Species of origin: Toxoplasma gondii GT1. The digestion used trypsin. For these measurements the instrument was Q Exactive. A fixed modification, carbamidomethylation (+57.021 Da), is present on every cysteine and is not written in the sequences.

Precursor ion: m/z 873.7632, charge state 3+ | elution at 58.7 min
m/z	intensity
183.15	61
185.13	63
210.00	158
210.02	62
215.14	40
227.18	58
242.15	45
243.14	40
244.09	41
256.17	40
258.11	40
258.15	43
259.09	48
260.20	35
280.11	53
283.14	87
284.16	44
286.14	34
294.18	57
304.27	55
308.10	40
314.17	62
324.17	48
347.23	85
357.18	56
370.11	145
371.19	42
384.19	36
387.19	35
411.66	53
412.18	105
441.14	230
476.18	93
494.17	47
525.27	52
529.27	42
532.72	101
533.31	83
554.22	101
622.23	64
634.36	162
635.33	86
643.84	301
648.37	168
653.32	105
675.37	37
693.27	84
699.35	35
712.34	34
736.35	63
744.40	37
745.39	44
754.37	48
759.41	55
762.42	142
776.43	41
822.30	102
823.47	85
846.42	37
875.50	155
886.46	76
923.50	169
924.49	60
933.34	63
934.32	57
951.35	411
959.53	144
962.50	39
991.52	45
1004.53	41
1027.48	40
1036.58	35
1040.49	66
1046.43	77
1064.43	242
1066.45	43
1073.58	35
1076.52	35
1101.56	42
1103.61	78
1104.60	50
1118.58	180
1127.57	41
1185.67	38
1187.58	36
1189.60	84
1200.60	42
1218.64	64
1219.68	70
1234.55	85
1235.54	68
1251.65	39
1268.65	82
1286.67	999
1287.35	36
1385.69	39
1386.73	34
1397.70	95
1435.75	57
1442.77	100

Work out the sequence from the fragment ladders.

Converting the precursor at m/z 873.7632 (3+) to neutral mass gives 2618.268 Da.

y series, reading in from the C-terminus, initial value water plus a proton (19.018):
y2 260.20: +241.18 = a gap, perhaps K + L/I
y3 347.23: +87.03 = S
y4 533.31: +186.08 = W
y5 634.36: +101.05 = T
y6 762.42: +128.06 = Q
y7 875.50: +113.08 = L/I
y8 1004.53: +129.03 = E
y9 1118.58: +114.05 = N
y10 1189.60: +71.02 = A
y11 1286.67: +97.07 = P
y ion 1442.77: +156.10 = a gap, perhaps R, or G + V
What remains between the final y ion and the whole peptide (MH+)? 1176.51 = an unassigned stretch

From a start of one proton (1.007), the b ions read from the N-terminal end:
b2 308.10: +307.09 = a gap, perhaps C(+57.02) + F
b ion 494.17: +186.07 = a gap, perhaps W, or A + D, or E + G
b ion 622.23: +128.06 = Q
b ion 693.27: +71.04 = A
b ion 822.30: +129.03 = E
b ion 951.35: +129.05 = E
b ion 1064.43: +113.08 = L/I
b ion 1234.55: +170.12 = a gap, perhaps A + V, or G + L/I

b 1064.43 plus y 1442.77 differs from the neutral mass plus two protons by 113.08 = L/I
b 1234.55 plus y 1442.77 differs from the neutral mass plus two protons by 57.04 = G
b 1234.55 plus y 1286.67 differs from the neutral mass plus two protons by 99.06 = V

Partial sequence: [307.09 Da][186.07 Da]QAEELLGVPANELQTWS[241.18 Da]. L = Leu or Ile.

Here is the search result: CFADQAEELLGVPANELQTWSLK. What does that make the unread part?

307.09 = C(+57.02)F (calculated 307.099)
186.07 = AD (calculated 186.064)
241.18 = LK (calculated 241.179)
Its calculated mass is 2618.269 Da, and the precursor gives 2618.268.

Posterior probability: 99%
Annotated peaks: 260.20 y2 +LK | 347.23 y3 +S | 533.31 y4 +W | 634.36 y5 +T | 762.42 y6 +Q | 875.50 y7 +L | 1004.53 y8 +E | 1118.58 y9 +N | 1189.60 y10 +A | 1286.67 y11 +P | 643.84 y11²⁺ | 1442.77 y13 +GV | 308.10 b2 +CF | 494.17 b4 +AD | 622.23 b5 +Q | 693.27 b6 +A | 822.30 b7 +E | 951.35 b8 +E | 1064.43 b9 +L | 1234.55 b11 +LG | 744.40 y6-H2O | 745.39 y6-NH3 | 1101.56 y9-NH3 | 1268.65 y11-H2O | 635.33 y11-NH3²⁺ | 933.34 b8-H2O | 934.32 b8-NH3 | 1046.43 b9-H2O | 280.11 a2 | 215.14 internal EL-CO | 227.18 internal LL | 242.15 internal LQ | 243.14 internal EL | 244.09 internal DQ | 259.09 internal EE | 283.14 internal PAN | 357.18 internal NEL | 371.19 internal ELQ | 412.18 internal PANE | 525.27 internal PANEL | 653.32 internal PANELQ